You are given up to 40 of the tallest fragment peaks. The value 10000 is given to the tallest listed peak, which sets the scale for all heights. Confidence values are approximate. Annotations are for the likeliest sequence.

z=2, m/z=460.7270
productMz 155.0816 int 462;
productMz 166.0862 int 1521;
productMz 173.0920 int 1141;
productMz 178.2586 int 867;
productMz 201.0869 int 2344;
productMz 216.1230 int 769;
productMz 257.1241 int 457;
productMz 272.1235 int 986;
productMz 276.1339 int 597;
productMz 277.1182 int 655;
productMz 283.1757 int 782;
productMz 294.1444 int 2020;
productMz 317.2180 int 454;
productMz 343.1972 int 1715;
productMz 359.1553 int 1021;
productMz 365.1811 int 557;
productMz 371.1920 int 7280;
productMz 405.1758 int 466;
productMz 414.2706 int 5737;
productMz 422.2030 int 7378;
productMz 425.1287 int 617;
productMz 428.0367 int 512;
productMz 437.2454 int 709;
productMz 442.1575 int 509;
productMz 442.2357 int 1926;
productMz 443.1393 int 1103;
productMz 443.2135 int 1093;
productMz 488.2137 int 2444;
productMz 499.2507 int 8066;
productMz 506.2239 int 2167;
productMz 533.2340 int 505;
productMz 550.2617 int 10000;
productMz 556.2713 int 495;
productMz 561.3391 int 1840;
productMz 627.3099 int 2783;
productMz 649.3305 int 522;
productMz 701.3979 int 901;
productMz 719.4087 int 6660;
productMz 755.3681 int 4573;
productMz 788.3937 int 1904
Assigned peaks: 166.0862 y1; 257.1241 internal QQ; 276.1339 y3-H2O; 294.1444 y3; 343.1972 a3; 371.1920 b3; 405.1758 y4-NH3; 422.2030 y4; 499.2507 b4; 533.2340 y5-NH3; 550.2617 y5; 627.3099 b5; 755.3681 b7
Candidate sequences:
1. QELQQGAF [secure]
Mods: none
Molecular formula: C40H61N11O14
Theoretical neutral mass: 919.4399 Da
Precursor error: -0.5 ppm
Bonds covered: 4 of 7
Protein match: ATP-dependent RNA helicase DDX54 (DDX54, Q8TDD1)
Taxon: Homo sapiens
Precursor neutral mass: 919.439 Da

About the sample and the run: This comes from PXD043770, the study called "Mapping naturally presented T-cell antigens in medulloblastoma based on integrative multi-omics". Organism: Homo sapiens. Experimental condition: material: brain tumor tissue; clinical group: medulloblastoma; extract: HLA class I immunoprecipitation (W6/32). No protease digestion was performed before the peptides were measured. MS instrument: Orbitrap Fusion Lumos | fragmentation: CID.